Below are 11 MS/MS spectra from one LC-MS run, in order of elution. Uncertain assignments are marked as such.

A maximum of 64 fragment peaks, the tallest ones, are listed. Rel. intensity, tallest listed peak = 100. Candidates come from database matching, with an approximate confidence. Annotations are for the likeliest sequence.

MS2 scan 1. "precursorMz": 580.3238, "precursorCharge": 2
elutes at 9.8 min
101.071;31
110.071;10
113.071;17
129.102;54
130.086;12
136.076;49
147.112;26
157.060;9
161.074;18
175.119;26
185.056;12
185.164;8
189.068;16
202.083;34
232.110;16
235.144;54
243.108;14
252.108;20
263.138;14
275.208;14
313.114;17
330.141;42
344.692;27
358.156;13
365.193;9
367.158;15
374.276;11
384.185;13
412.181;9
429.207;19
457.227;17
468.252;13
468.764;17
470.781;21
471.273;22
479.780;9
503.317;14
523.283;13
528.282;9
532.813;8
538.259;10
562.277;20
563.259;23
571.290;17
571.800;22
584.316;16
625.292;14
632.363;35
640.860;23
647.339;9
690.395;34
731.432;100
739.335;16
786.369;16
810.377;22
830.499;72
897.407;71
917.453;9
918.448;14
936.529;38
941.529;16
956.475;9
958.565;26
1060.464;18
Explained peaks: no assignments
Plausible peptides: no confident match
A peptide near this m/z would explain some peaks: VYSANSGNYGK, charge 2, m/z 580.27; its peaks: y1+ 147.11, b2+ 263.14, y5+ 538.26, y6+ 625.29, y7+ 739.34, y8+ 810.38, y9+ 897.41, y10+ 1060.46

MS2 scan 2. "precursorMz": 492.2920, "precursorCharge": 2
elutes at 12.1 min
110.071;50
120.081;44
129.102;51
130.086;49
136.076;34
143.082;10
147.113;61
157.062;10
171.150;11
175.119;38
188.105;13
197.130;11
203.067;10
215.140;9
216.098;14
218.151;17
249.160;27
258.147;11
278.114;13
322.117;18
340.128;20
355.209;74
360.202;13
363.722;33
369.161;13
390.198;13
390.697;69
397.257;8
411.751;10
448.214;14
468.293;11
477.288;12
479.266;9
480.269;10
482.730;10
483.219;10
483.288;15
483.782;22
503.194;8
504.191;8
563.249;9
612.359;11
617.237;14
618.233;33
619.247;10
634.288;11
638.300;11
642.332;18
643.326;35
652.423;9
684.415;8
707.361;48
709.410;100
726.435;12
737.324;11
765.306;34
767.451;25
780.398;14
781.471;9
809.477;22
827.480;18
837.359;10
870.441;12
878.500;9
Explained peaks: no assignments
Plausible peptides: no reliable match

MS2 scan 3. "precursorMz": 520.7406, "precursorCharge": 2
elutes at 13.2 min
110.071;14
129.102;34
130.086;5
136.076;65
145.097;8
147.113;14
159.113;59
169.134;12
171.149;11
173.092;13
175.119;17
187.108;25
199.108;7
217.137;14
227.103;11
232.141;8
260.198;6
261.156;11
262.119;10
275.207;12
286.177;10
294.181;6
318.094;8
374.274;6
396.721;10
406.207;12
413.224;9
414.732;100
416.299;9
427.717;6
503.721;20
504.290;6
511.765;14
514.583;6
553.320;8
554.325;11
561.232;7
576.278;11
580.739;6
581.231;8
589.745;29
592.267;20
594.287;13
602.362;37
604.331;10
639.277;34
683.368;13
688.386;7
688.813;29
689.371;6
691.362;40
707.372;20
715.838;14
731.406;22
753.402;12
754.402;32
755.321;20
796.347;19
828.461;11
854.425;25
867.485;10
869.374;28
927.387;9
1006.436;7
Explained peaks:
  147.11 y1+ +K
  796.35 y6+
  927.39 y7+ +M
  129.10 y1-H2O+
  130.09 y1-NH3+
  217.14 a2+
  136.08 immonium Y
Plausible peptides:
1. LMNDYQEK [0.70]
2. other [0.30]
Probably co-isolated: KYNTSLYSDDVKK, charge 3, m/z 520.94; its peaks: y2+ 275.21, y3+ 374.27, b3+ 406.21, b5+ 594.29, y5+ 604.33, y6+ 691.36, b6+ 707.37, y7+ 854.43

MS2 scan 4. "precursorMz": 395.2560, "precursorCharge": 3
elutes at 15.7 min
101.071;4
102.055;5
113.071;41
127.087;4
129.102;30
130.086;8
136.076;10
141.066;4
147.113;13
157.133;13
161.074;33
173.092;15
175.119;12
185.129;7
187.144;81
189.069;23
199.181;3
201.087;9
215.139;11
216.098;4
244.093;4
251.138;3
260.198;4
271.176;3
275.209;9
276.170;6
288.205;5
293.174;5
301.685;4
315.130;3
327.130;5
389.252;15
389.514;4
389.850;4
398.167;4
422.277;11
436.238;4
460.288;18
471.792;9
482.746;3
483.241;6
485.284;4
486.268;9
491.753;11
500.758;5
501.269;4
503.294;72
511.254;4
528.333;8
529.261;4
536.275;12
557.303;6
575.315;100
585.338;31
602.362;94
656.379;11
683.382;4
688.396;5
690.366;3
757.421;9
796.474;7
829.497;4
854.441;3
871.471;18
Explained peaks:
  147.11 y1+ +K
  260.20 y2+ +L
  602.36 y5+ +RGE
  301.69 y5++
  829.50 y7+ +LN
  471.79 y8++ +L
  528.33 y9++ +L
  129.10 y1-H2O+
  130.09 y1-NH3+
  585.34 y5-NH3+
  293.17 y5-NH3++
  389.25 p-H2O+++
  102.06 immonium E
Plausible peptides:
1. KLLLNRGELK [0.80]
2. other [0.20]
Probably co-isolated: LAENTAYFKK, charge 3, m/z 395.55; its peaks: b2+ 185.13, y2+ 275.21, y3+ 422.28, b5+ 529.26, y5+ 656.38, y6+ 757.42, y7+ 871.47

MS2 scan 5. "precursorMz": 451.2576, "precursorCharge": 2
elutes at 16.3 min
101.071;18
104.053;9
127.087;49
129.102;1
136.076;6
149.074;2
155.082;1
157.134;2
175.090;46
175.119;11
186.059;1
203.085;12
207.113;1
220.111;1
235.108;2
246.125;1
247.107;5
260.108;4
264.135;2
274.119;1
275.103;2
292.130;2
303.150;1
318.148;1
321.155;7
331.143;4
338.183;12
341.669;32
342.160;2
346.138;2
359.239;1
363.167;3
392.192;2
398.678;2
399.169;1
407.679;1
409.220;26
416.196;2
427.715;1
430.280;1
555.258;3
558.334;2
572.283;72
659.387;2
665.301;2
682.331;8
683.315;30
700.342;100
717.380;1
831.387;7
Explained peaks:
  175.12 y1+ +R
  359.24 y3+ +AL
  430.28 y4+ +A
  558.33 y5+ +Q
  659.39 y6+ +T
  101.07 immonium Q
Plausible peptides:
1. ELTQAALR [0.70]
2. other [0.30]
Probably co-isolated: AMQYAYR, charge 2, m/z 451.71; its peaks: b2+ 203.09, b3+ 331.14, y2+ 338.18, y3+ 409.22, y4+ 572.28, y5+ 700.34, y6+ 831.39

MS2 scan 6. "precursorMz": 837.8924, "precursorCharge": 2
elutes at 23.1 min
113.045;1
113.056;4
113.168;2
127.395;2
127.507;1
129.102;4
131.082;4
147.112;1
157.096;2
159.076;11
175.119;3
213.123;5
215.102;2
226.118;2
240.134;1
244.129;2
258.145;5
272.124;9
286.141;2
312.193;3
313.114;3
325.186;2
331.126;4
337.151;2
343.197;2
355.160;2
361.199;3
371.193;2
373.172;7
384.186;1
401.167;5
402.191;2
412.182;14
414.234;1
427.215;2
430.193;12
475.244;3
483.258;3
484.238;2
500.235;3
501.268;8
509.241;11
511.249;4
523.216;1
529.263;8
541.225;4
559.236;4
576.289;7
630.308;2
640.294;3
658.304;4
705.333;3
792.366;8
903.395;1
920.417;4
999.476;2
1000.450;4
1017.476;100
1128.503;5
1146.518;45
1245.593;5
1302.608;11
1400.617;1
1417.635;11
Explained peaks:
  175.12 y1+ +R
  920.42 y7+
  1017.48 y8+ +P
  509.24 y8++
  1245.59 y10+ +ID
  1302.61 y11+ +G
  373.17 b4+
  430.19 b5+ +G
  658.30 b7+ +ID
  903.40 y7-NH3+
  999.48 y8-H2O+
  1000.45 y8-NH3+
  500.24 y8-H2O++
  355.16 b4-H2O+
  412.18 b5-H2O+
  640.29 b7-H2O+
  630.31 a7+
  272.12 internal-EAA
  286.14 internal-GID
Plausible peptides:
1. TEAAGIDPEWDAMLR [0.75]
2. other [0.25]

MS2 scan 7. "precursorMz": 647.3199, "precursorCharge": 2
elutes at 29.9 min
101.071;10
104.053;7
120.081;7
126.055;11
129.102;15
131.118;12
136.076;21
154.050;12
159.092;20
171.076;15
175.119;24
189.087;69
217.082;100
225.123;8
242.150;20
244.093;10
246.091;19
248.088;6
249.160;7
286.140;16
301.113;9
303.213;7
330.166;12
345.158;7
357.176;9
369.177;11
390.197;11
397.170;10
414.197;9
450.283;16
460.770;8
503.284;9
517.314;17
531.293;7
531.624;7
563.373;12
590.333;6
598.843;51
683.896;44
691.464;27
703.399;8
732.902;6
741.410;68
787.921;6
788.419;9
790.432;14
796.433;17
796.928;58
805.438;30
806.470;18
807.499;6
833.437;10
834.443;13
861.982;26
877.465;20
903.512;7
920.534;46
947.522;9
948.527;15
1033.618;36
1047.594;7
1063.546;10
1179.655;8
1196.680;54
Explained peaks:
  390.20 y4+
  503.28 y5+ +L
  703.40 y7+ +SI
  790.43 y8+ +S
  877.47 y9+ +S
  1063.55 y10+ +W
  129.10 y1-H2O+
  159.09 immonium W
Plausible peptides:
1. ETWSSSILGEGK [0.90]
Matched intensity: 9%
Bonds covered: 6 of 11

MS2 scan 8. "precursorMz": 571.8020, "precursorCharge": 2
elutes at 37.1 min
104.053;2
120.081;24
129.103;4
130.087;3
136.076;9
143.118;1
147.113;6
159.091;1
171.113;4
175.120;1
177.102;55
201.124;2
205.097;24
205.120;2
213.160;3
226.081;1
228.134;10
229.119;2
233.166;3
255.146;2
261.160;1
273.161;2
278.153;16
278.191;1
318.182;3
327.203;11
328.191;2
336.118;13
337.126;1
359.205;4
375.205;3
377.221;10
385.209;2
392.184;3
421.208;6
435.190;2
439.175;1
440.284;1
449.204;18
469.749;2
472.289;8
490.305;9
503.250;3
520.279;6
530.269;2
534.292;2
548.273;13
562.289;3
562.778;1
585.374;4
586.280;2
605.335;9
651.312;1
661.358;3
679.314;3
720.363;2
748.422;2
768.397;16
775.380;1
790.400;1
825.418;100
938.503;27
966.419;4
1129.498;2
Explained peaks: no assignments
Plausible peptides: no confident match

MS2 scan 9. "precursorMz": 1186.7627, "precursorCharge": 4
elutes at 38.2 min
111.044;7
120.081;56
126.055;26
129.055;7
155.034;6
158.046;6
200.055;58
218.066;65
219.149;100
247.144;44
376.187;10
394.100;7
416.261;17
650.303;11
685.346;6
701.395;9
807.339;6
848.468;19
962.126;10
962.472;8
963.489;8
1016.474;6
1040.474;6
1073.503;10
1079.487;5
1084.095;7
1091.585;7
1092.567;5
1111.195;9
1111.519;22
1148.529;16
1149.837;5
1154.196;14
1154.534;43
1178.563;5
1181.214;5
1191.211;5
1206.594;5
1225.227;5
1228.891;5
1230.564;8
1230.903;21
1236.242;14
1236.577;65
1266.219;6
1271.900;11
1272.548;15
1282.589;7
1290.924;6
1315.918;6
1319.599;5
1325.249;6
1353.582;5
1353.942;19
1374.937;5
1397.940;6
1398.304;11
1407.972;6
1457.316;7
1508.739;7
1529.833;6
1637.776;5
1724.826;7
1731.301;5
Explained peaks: no assignments
Plausible peptides: none found

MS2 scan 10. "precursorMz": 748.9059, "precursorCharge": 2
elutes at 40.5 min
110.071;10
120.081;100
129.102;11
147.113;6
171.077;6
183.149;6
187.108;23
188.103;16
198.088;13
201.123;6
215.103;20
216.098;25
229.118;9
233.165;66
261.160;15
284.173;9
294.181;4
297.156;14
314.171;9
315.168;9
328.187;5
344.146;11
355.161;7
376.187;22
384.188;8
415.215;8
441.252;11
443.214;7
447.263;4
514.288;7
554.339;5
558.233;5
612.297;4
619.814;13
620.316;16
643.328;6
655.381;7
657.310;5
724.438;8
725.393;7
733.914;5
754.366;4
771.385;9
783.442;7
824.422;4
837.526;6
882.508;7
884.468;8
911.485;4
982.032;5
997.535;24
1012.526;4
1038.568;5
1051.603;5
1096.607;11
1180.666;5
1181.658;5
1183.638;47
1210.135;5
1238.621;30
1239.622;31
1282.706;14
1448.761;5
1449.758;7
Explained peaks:
  147.11 y1+ +K
  294.18 y2+ +F
  441.25 y3+ +F
  911.49 y7+
  1012.53 y8+ +T
  129.10 y1-H2O+
  1038.57 b9-H2O+
  120.08 immonium F
Plausible peptides:
1. GKWITGERQFFK [0.55]
2. other [0.45]

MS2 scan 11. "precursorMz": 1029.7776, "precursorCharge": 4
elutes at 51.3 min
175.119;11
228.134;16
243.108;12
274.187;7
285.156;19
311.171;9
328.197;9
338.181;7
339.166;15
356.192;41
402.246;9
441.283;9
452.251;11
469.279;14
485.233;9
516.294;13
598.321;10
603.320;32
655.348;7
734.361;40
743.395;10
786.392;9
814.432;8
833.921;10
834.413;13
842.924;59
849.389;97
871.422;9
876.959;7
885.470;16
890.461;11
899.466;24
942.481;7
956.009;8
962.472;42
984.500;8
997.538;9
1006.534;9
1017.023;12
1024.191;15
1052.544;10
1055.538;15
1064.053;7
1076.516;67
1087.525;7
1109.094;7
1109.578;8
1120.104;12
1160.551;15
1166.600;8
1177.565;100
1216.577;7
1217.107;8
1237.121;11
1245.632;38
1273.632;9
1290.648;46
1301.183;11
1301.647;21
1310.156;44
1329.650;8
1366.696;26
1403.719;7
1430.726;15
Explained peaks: no assignments
Plausible peptides: unassigned

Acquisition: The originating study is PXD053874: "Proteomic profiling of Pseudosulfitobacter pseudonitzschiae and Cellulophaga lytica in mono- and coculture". Species in the dataset: Cellulophaga lytica and Pseudosulfitobacter pseudonitzschiae. Recorded for this sample: material: cells from agar colonies; medium: RMAR agar (1.2% agar). Cleavage enzyme: trypsin. MS instrument: Orbitrap Exploris 480 | fragmentation: HCD.